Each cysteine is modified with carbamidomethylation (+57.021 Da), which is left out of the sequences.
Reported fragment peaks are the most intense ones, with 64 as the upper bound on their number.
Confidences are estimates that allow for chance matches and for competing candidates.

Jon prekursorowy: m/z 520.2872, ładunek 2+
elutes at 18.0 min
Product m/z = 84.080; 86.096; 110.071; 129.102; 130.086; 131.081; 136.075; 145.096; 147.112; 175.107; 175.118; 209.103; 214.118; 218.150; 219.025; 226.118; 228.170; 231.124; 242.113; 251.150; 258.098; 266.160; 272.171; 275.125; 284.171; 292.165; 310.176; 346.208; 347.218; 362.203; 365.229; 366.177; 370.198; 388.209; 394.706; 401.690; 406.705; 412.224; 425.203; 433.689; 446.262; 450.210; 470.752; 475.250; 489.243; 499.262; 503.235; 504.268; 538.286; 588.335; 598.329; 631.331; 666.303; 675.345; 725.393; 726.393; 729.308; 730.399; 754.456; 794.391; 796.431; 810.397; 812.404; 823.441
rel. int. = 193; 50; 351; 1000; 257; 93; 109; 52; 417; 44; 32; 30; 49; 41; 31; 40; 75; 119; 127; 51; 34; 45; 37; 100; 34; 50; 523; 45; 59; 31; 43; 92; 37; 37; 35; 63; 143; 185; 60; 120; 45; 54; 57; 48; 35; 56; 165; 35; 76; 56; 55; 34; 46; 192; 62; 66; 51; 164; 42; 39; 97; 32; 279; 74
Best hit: VKHHLDYK
Conf.: 99%
Modifications: none
Monoisotopic mass: 1038.5611 Da
Error: -1.2 ppm
Cleavages seen: 7 of 7
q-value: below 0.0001
Peak labels:
147.112	y1
310.176	y2
425.203	y3
538.286	y4
675.345	y5
812.404	y6
406.705	y6²⁺
470.752	y7²⁺
228.170	b2
365.229	b3
730.399	b6
129.102	y1-H2O
130.086	y1-NH3
292.165	y2-H2O
794.391	y6-H2O
347.218	b3-H2O
251.150	int HL
266.160	int KH
275.125	int HH
366.177	int HLD
388.209	int HHL
503.235	int HHLD
84.080	Imm-K-NH3
86.096	Imm-L/I
110.071	Imm-H
136.075	Imm-Y

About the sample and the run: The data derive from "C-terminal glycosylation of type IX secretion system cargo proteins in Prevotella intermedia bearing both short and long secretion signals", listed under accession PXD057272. The analysed material came from Prevotella intermedia ATCC 25611 = DSM 20706. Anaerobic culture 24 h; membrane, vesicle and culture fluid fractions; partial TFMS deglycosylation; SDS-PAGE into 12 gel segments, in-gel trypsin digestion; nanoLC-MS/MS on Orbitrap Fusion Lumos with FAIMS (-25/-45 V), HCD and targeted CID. Conditions of this sample: strain: ATCC 25611; medium: brain-heart infusion and tryptic soy broth with hemin, vitamin K and cysteine; time: 24 h growth. Protein cleavage by trypsin. Analysis was carried out on Orbitrap Fusion Lumos.